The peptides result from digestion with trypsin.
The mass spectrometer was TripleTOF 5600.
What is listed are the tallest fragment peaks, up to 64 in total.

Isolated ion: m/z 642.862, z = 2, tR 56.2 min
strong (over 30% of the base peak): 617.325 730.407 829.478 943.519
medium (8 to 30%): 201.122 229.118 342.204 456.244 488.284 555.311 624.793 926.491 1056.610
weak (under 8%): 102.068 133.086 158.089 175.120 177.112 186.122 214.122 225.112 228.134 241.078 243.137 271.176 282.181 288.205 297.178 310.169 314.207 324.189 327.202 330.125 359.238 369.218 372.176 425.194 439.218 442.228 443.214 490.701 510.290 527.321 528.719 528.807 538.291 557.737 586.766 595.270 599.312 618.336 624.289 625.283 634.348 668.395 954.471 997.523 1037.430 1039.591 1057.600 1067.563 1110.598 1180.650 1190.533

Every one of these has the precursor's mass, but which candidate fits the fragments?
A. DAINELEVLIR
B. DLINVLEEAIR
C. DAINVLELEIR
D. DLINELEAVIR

The peptide is DLINVLEEAIR (B). How many b and y ions match? 4 for A, 18 for B, 4 for C and 11 for D.

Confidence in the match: 99%
Assigned peaks:
m/z 175.120: y1
m/z 288.205: y2
m/z 359.238: y3
m/z 488.284: y4
m/z 617.325: y5
m/z 730.407: y6
m/z 829.478: y7
m/z 943.519: y8
m/z 1056.610: y9
m/z 528.807: y9++
m/z 229.118: b2
m/z 342.204: b3
m/z 456.244: b4
m/z 555.311: b5
m/z 668.395: b6
m/z 926.491: b8
m/z 997.523: b9
m/z 1110.598: b10
m/z 271.176: y2-NH3
m/z 599.312: y5-H2O
m/z 1039.591: y9-NH3
m/z 324.189: b3-H2O
m/z 439.218: b4-NH3
m/z 538.291: b5-NH3
m/z 201.122: a2
m/z 314.207: a3
m/z 527.321: a5
m/z 634.348: precursor-NH3++
m/z 228.134: internal-IN
m/z 327.202: internal-INV
m/z 372.176: internal-LEE
m/z 443.214: internal-LEEA